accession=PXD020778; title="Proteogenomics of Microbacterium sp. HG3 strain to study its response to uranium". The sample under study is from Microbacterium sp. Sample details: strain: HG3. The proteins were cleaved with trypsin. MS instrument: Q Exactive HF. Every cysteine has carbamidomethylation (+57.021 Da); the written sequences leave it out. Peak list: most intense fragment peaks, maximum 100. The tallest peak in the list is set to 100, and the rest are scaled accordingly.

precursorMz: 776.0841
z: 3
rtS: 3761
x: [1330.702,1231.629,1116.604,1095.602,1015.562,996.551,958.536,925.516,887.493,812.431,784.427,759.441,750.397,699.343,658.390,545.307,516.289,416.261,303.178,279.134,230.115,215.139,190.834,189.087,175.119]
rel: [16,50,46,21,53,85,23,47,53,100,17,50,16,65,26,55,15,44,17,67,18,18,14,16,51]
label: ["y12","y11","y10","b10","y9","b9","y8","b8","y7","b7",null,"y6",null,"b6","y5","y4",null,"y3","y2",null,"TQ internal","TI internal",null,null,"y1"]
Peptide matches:
  RPTDTQILAVDTGAQTIELQR [0.99]
Mass error: +0.7 ppm; Matched intensity: 85%; Bonds covered: 15 of 20; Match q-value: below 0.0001; Neutral mass: 2325.230 Da; Order taken from the database: R1-Q6